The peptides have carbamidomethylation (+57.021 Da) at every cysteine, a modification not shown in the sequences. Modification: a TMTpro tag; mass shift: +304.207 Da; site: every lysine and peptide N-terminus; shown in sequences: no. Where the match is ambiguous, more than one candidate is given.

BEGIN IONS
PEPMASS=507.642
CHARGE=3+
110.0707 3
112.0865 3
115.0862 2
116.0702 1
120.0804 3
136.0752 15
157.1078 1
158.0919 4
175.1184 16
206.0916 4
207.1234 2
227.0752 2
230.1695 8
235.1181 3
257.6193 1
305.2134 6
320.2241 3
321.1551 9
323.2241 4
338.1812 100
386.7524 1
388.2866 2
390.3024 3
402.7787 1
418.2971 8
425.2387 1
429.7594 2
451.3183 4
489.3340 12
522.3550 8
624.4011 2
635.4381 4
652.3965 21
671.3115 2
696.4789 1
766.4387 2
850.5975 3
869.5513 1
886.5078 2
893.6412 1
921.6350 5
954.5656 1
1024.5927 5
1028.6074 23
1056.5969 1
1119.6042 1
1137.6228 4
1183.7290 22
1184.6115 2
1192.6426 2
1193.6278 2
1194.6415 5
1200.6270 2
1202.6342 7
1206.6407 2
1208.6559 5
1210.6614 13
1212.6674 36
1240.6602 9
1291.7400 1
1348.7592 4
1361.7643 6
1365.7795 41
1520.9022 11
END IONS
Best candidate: LKAFDYR (prob. 0.95)
Molecular formula: C59[13C]14H115N13[15N]4O17
Calculated mass: 1519.9008 Da
Measured neutral mass: 1519.904 Da
Residues whose order the peaks leave open: F4-D5
Fragment matches: imm. R-NH3 = 112.0865, imm. F = 120.0804, imm. Y = 136.0752, y1-H2O = 157.1078, y1-NH3 = 158.0919, y1 = 175.1184, tag ion = 305.2134, y2-NH3 = 321.1551, y2 = 338.1812, a1 = 390.3024, b1 = 418.2971, y5 = 671.3115, int KAFD = 766.4387, b2 = 850.5975, a3 = 893.6412, b3 = 921.6350, b5 = 1183.7290, precursor = 1520.9022

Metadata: For digestion, trypsin was used. Measured on Orbitrap Exploris 480. Charge deconvolution was applied to those fragments whose charge was readable.